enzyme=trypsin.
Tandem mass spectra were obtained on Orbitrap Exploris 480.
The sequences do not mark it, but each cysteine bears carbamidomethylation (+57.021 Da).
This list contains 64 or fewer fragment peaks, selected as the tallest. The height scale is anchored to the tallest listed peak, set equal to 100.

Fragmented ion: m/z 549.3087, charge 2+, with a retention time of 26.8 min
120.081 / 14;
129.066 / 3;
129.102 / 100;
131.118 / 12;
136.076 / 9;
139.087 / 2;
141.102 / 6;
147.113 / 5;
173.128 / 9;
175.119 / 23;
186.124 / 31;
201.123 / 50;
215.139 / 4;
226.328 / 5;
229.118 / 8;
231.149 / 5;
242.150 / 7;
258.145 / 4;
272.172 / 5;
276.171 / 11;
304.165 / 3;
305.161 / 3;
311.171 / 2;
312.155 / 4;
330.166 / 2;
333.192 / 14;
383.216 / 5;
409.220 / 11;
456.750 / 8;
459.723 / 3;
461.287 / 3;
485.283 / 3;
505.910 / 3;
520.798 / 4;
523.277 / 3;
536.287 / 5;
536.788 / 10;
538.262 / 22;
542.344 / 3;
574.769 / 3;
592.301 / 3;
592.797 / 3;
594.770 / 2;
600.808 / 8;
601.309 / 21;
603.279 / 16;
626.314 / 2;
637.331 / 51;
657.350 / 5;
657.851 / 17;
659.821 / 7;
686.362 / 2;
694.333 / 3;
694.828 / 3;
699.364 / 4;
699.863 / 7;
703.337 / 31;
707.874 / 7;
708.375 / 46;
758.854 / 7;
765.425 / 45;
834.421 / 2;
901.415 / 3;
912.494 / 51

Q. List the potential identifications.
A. GKFKVESFR
Confidence: near certain
Close rivals: nothing close

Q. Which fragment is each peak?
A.
637.331: y5
912.494: y7
765.425: y6
186.124: b2
175.119: y1
538.262: y4
333.192: b3
120.081: F immonium
409.220: y3
456.750: y7(2+)
231.149: b4(2+)
383.216: y6(2+)
520.798: y8(2+)
461.287: b4
305.161: y2-NH3
542.344: b5-H2O

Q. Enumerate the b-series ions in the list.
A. b2, b3 and b4.

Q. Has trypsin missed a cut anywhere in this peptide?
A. Missed cleavage count: 2; located after K2 and K4.

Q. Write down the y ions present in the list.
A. y1, y3, y4, y5, y6, y7 and y8.